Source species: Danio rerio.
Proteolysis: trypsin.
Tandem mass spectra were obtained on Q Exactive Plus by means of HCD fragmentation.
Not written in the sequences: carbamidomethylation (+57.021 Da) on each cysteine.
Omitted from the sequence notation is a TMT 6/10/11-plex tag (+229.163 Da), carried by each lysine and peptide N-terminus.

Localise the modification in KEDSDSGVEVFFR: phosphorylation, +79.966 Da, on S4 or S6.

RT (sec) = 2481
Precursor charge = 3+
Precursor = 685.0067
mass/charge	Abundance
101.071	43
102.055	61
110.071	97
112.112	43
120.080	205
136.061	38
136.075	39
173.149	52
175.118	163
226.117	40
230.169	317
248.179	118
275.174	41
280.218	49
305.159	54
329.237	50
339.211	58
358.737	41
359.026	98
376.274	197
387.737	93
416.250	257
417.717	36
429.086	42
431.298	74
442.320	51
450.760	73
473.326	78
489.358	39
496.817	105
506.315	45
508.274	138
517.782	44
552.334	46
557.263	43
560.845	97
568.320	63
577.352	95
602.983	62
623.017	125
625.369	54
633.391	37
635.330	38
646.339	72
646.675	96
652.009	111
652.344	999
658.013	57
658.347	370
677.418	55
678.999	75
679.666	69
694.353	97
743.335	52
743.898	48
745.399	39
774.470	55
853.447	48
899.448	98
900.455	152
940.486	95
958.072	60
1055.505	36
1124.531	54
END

The site is S4, that is, KEDS[Phospho]DSGVEVFFR. S4, not S6, is consistent with b5^2 at 557.263, y8 at 940.486 and y9 at 1055.505.

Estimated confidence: confident
Fragment matches: 652.344: precursor-98^3 | 230.169: cleaved tag | 416.250: b3^2 | 120.080: F immonium | 175.118: y1 | 508.274: b5-98^2 | 694.353: b9-98^2 | 940.486: y8 | 678.999: precursor-18^3 | 450.760: b4-98^2 | 568.320: y4 | 102.055: E immonium | 1124.531: y10-98 | 305.159: y2-17 | 853.447: y7 | 557.263: b5^2 | 358.737: b2^2 | 1055.505: y9